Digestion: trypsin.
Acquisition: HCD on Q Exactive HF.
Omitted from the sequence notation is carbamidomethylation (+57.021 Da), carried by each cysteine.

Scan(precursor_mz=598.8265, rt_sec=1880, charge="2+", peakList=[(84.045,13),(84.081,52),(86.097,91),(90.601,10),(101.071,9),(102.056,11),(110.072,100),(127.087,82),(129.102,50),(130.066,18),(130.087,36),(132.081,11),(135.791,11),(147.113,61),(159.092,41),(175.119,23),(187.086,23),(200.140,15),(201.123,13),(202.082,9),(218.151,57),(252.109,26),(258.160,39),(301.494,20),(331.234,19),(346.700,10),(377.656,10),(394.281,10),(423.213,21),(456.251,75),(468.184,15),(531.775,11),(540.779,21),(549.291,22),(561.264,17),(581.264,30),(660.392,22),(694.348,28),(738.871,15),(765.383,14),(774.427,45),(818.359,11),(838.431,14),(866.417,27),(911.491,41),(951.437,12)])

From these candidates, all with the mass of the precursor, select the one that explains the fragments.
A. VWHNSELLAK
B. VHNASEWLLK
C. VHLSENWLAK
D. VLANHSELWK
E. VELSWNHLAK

Result: A, VWHNSELLAK. Matched fragment ions of the b and y series: 9 for A, 2 for B, 5 for C, 2 for D and 5 for E.

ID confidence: high, 99%
Fragment ions:
84.05,imm E-H2O
84.08,imm K-NH3
86.10,imm L/I
102.06,imm E
110.07,imm H
129.10,y1-H2O
130.09,y1-NH3
147.11,y1
159.09,imm W
200.14,y2-H2O
201.12,y2-NH3
202.08,int NS
218.15,y2
252.11,int HN
258.16,a2
331.23,y3
423.21,b3
456.25,y8++
468.18,int HNSE
540.78,y9-NH3++
549.29,y9++
660.39,y6
866.42,b7
911.49,y8